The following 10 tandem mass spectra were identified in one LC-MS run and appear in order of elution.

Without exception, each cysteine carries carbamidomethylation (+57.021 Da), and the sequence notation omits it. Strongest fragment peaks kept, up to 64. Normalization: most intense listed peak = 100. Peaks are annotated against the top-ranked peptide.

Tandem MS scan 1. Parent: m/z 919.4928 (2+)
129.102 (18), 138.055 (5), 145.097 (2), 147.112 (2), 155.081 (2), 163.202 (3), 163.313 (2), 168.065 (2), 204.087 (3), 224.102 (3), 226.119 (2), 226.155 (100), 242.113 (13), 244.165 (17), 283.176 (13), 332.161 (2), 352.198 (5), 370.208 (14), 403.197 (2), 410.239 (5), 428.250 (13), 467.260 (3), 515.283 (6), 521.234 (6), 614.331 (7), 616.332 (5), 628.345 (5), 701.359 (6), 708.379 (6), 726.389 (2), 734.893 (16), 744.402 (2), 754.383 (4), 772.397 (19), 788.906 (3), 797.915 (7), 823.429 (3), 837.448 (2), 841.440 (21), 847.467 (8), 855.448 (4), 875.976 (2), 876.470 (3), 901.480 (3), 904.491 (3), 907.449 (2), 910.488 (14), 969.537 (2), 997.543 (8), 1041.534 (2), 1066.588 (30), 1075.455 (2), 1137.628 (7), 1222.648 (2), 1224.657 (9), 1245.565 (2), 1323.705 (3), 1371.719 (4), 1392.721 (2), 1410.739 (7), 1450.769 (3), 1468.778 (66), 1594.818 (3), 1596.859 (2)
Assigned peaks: 129.102 = y(1)-H2O, 147.112 = y(1), 155.081 = internal GP, 224.102 = b(3)-H2O, 226.119 = internal PQ, 226.155 = y(2)-H2O, 242.113 = b(3), 244.165 = y(2), 283.176 = internal GPK, 332.161 = internal PFS, 352.198 = b(4)-H2O, 370.208 = b(4), 403.197 = internal PFSA, 410.239 = y(4)-H2O, 428.250 = y(4), 467.260 = b(5), 515.283 = y(5), 614.331 = b(6), 616.332 = y(6), 628.345 = internal PKPFSA, 701.359 = b(7), 734.893 = y(14)++, 744.402 = a(8), 754.383 = b(8)-H2O, 772.397 = b(8), 788.906 = b(16)-H2O++, 797.915 = b(16)++, 823.429 = y(8)-H2O, 841.440 = y(8), 847.467 = y(16)++, 875.976 = y(17)++, 910.488 = p-H2O++, 969.537 = y(9), 997.543 = b(10), 1066.588 = y(10), 1137.628 = y(11), 1222.648 = b(12), 1224.657 = y(12), 1323.705 = b(13), 1371.719 = y(13), 1392.721 = b(14)-H2O, 1410.739 = b(14), 1450.769 = y(14)-H2O, 1468.778 = y(14), 1594.818 = b(16), 1596.859 = y(15)
Candidate peptides:
1. SGPKPFSAPKPQTSPSPK 0.99

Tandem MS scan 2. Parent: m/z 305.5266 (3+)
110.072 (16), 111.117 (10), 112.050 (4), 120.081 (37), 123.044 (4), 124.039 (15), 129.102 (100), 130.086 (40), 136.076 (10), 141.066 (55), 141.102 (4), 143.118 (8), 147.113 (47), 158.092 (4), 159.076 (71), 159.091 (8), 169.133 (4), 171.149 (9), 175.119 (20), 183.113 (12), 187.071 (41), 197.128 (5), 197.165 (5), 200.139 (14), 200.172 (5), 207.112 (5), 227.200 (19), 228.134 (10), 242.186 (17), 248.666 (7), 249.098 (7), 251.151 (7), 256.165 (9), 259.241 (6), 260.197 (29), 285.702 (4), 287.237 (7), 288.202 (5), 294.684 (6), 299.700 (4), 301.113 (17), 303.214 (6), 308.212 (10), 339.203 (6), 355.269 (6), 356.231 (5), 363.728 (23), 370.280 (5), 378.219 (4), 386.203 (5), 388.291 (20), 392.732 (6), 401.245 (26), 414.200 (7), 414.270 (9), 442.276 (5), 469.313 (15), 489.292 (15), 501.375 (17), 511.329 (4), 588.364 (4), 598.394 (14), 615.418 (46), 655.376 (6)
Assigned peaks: 129.102 = y(1)-H2O, 130.086 = y(1)-NH3, 143.118 = a(2), 147.113 = y(1), 242.186 = y(2)-H2O, 260.197 = y(2), 299.700 = y(5)-NH3++, 301.113 = internal GEN, 308.212 = y(5)++, 355.269 = internal LKI, 356.231 = internal NLK, 363.728 = y(6)-H2O++, 370.280 = y(3)-H2O, 386.203 = a(4), 388.291 = y(3), 392.732 = y(7)-NH3++, 401.245 = y(7)++, 414.200 = b(4), 469.313 = internal NLKI, 501.375 = y(4), 598.394 = y(5)-NH3, 615.418 = y(5), 655.376 = b(6)
Candidate peptides:
1. LGENLKIK 0.99

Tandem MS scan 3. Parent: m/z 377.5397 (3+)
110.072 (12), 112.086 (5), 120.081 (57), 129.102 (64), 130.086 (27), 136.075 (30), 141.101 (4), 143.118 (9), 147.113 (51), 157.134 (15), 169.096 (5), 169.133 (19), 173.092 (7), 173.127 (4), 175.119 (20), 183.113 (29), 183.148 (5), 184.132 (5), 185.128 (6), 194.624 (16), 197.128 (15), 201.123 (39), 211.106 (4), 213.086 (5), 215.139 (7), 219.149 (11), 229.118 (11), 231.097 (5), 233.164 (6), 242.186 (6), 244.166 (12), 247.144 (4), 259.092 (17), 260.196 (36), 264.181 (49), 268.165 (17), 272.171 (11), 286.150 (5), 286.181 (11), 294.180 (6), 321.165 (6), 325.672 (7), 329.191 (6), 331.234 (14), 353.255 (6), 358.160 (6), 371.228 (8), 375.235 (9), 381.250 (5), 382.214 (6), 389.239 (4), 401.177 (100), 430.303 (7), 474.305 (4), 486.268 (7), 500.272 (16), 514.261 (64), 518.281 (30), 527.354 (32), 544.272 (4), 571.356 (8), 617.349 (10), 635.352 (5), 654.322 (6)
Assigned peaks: 112.086 = Imm-R-NH3, 129.102 = y(1)-H2O, 130.086 = y(1)-NH3, 147.113 = y(1), 242.186 = y(2)-H2O, 260.196 = y(2), 286.150 = b(2), 358.160 = internal EDL, 371.228 = y(3)-H2O, 389.239 = y(3), 401.177 = b(3), 486.268 = a(4), 500.272 = y(4)-H2O, 514.261 = b(4), 518.281 = y(4), 617.349 = y(5)
Candidate peptides:
1. REDLVEEIK 0.99

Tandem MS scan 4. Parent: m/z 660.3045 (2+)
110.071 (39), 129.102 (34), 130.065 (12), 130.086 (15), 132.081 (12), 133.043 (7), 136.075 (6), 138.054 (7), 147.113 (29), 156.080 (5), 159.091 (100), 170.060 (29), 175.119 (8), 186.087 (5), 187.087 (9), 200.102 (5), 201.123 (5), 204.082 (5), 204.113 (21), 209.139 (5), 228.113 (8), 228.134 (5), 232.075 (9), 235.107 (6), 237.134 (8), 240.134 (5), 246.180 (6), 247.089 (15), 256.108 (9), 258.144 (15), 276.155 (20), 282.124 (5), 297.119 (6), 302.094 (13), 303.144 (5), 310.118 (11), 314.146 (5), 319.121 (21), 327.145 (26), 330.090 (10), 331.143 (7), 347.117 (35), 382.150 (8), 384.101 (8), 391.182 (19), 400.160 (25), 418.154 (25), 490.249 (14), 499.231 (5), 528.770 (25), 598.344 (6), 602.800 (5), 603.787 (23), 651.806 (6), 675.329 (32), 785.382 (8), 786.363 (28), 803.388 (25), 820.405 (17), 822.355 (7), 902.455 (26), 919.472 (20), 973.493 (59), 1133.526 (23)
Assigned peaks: 129.102 = y(1)-H2O, 130.086 = y(1)-NH3, 133.043 = Imm-C(cam), 147.113 = y(1), 159.091 = Imm-W, 186.087 = internal QG, 228.134 = internal VQ, 232.075 = internal CA, 258.144 = y(2)-H2O, 276.155 = y(2), 314.146 = internal QGQ, 319.121 = a(2), 331.143 = internal CAV, 347.117 = b(2), 391.182 = y(3), 418.154 = b(3), 490.249 = y(4), 675.329 = y(6), 785.382 = y(7)-H2O, 786.363 = y(7)-NH3, 803.388 = y(7), 902.455 = y(8), 973.493 = y(9), 1133.526 = y(10)
Candidate peptides:
1. WCAVQGQVDEK 0.99
Further peaks fit a co-eluting peptide: DFHVDEQTTVK (2+), giving 246.180 = y(2), 400.160 = b(3), 499.231 = b(4), 820.405 = y(7), 919.472 = y(8)

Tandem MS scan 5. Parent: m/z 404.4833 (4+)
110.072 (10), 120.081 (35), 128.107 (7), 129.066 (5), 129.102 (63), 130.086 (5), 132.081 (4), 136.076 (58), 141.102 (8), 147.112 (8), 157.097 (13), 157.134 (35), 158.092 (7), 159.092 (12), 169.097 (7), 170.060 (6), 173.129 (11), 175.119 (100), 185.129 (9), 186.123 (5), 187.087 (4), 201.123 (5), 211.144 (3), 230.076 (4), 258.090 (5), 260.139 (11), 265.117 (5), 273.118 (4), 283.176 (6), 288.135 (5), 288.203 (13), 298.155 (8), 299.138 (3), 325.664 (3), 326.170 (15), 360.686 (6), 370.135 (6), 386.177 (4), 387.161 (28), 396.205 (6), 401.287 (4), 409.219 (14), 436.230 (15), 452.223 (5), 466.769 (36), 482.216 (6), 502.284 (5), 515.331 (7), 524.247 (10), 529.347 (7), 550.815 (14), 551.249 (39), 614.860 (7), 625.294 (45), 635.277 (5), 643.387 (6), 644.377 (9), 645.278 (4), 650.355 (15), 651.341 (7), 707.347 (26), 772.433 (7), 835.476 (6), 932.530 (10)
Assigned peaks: 136.076 = Imm-Y, 158.092 = y(1)-NH3, 159.092 = Imm-W, 173.129 = a(2), 175.119 = y(1), 201.123 = b(2), 283.176 = internal PGK, 452.223 = y(3), 466.769 = y(8)++, 502.284 = y(9)++, 550.815 = y(10)++, 614.860 = y(11)++, 650.355 = y(5), 835.476 = y(7), 932.530 = y(8)
Candidate peptides:
1. VTWKPAPGKVVNYR 0.99

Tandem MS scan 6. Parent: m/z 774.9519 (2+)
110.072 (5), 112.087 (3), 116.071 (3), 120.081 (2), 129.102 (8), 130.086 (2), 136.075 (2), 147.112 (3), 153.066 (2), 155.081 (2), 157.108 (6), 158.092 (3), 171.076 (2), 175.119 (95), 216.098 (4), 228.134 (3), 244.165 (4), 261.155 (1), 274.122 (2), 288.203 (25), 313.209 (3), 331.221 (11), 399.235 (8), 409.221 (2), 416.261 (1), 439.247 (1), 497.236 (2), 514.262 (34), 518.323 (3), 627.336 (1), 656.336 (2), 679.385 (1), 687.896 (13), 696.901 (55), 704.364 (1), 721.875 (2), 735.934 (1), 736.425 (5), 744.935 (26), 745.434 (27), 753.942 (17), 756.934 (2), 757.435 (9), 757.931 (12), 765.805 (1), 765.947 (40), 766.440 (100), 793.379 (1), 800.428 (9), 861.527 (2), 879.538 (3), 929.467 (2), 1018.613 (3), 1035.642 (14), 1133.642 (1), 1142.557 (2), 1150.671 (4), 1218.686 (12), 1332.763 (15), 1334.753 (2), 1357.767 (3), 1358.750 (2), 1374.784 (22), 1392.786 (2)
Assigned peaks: 110.072 = Imm-H, 112.087 = Imm-R-NH3, 157.108 = y(1)-H2O, 158.092 = y(1)-NH3, 175.119 = y(1), 313.209 = y(2)-H2O, 331.221 = y(2), 399.235 = b(3), 439.247 = b(7)++, 497.236 = b(4)-NH3, 514.262 = b(4), 518.323 = y(8)++, 679.385 = b(11)-NH3++, 687.896 = b(11)++, 696.901 = y(11)++, 765.947 = p-H2O++, 766.440 = p-NH3++, 1018.613 = y(8)-NH3, 1035.642 = y(8), 1133.642 = y(9)-NH3, 1150.671 = y(9), 1218.686 = b(10), 1357.767 = b(11)-NH3, 1374.784 = b(11), 1392.786 = y(11)
Candidate peptides:
1. RIEDIHLLVERR 0.99

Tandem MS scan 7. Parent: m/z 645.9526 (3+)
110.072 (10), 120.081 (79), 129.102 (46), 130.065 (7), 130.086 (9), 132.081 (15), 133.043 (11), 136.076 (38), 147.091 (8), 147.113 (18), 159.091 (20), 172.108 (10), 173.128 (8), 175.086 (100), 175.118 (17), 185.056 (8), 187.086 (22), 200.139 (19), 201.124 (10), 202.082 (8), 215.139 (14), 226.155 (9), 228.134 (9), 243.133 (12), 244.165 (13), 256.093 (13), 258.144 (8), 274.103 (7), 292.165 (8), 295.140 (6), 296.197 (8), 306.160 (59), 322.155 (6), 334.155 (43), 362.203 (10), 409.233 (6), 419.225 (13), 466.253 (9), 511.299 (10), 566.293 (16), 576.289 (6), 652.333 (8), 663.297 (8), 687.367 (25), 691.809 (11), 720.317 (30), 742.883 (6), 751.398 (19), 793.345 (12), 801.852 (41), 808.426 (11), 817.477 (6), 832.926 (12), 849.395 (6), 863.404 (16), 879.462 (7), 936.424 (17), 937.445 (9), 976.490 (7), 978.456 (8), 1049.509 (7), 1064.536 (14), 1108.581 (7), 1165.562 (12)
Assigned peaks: 120.081 = Imm-F, 129.102 = y(1)-H2O, 130.086 = y(1)-NH3, 133.043 = Imm-C(cam), 136.076 = Imm-Y, 147.113 = y(1), 159.091 = Imm-W, 258.144 = y(2)-NH3, 306.160 = a(2), 334.155 = b(2), 362.203 = y(3), 419.225 = y(4), 566.293 = y(5), 663.297 = y(12)++, 691.809 = y(13)++, 720.317 = y(14)++, 793.345 = y(15)-NH3++, 801.852 = y(15)++, 808.426 = y(7), 1165.562 = y(11)
Candidate peptides:
1. FWYGGCGGNENKFGSQK 0.99

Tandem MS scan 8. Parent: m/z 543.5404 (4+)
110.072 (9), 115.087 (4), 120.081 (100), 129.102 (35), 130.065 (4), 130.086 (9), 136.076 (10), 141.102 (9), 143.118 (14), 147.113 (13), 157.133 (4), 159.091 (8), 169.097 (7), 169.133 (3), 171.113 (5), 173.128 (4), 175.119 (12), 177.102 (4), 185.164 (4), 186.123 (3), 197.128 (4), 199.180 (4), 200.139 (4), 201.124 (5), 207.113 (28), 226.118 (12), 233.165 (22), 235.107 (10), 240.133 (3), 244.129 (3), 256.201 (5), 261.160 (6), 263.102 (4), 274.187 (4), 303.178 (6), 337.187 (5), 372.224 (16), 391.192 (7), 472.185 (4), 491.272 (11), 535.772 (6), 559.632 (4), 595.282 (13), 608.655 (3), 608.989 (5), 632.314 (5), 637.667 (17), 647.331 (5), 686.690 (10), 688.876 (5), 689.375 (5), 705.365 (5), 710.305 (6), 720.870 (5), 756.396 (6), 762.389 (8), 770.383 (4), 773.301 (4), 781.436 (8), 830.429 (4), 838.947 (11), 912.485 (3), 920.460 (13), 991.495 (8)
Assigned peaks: 110.072 = Imm-H, 120.081 = Imm-F, 129.102 = y(1)-H2O, 130.086 = y(1)-NH3, 147.113 = y(1), 159.091 = Imm-W, 186.123 = internal GK, 207.113 = internal FS-CO, 226.118 = internal PQ, 233.165 = a(2), 235.107 = internal FS, 244.129 = internal KD, 261.160 = b(2), 263.102 = internal FD, 372.224 = y(3), 559.632 = y(14)+++, 608.655 = y(15)+++, 608.989 = y(15)+++ isotope, 637.667 = y(16)+++, 686.690 = y(17)+++, 688.876 = y(11)++, 689.375 = y(11)++ isotope, 756.396 = y(6), 781.436 = y(13)++, 830.429 = y(14)-NH3++, 838.947 = y(14)++, 912.485 = y(15)++, 991.495 = b(9)-H2O
Candidate peptides:
1. IFSFDGKDVLRHPTWPQK 0.99

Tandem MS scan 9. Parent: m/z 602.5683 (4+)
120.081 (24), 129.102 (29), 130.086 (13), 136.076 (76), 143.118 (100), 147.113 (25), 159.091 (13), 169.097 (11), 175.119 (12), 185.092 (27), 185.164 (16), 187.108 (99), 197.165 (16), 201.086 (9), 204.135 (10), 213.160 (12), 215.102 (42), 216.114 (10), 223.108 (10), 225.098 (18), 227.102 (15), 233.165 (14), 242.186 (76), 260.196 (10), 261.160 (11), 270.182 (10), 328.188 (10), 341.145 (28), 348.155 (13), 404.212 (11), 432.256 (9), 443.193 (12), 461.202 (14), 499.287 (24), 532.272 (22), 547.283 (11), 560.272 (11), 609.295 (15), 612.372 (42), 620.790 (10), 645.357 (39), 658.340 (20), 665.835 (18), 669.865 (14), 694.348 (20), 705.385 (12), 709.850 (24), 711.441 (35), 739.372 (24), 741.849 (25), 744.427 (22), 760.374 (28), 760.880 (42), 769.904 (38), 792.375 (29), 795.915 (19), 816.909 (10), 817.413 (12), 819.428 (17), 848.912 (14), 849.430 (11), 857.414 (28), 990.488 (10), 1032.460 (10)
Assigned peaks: 120.081 = Imm-F, 159.091 = Imm-W, 169.097 = b(2)-NH3, 175.119 = y(1), 499.287 = b(5), 612.372 = b(6), 709.850 = y(13)-CH4SO++, 711.441 = b(7), 741.849 = y(13)++, 760.374 = y(14)-CH4SO++, 760.880 = y(14)-CH4SO++ isotope, 792.375 = y(14)++, 848.912 = y(15)++
Candidate peptides:
1. KGDVVIVLTGWRPGSGFTNTM(ox)R 0.90

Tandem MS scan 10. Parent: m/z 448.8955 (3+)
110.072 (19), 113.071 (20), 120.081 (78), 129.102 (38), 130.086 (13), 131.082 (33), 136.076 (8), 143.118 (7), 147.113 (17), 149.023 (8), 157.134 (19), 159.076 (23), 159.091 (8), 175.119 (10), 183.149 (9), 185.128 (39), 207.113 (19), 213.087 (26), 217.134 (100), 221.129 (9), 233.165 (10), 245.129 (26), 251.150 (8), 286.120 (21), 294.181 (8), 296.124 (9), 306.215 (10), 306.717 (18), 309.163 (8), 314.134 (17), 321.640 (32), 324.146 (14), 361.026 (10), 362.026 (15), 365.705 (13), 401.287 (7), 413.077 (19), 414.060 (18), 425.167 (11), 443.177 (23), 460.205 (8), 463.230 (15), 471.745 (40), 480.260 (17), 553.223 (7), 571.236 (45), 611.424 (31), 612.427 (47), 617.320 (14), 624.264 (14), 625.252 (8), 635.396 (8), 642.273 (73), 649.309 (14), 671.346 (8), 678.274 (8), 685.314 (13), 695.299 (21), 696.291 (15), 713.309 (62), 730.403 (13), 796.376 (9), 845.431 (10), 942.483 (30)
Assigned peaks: 110.072 = Imm-H, 120.081 = Imm-F, 129.102 = y(1)-H2O, 130.086 = y(1)-NH3, 131.082 = a(2), 147.113 = y(1), 159.076 = b(2), 159.091 = Imm-W, 294.181 = y(2), 309.163 = y(4)++, 365.705 = y(5)++, 463.230 = y(3)-NH3, 471.745 = y(7)++, 480.260 = y(3), 617.320 = y(4), 649.309 = internal PDIHW, 730.403 = y(5), 796.376 = internal PDIHWF, 845.431 = y(6), 942.483 = y(7)
Candidate peptides:
1. GTPFPDIHWFK 0.99

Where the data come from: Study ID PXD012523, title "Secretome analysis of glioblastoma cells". Source organism: Homo sapiens. The study asks which proteins glioblastoma cells secrete under hypoxia in a PERK-dependent way. Conditioned serum-free media from LN308 cells were collected after 72 h under hypoxia or normoxia, with or without the PERK inhibitor GSK2606414, and analysed by label-free shotgun proteomics. The sample: strain: LN308 glioblastoma cell line; material: conditioned medium (secretome); medium: serum-free DMEM; extract: ethanol-precipitated proteins, tryptic digest. enzyme=trypsin. Instrument = Q Exactive; fragmentation = HCD.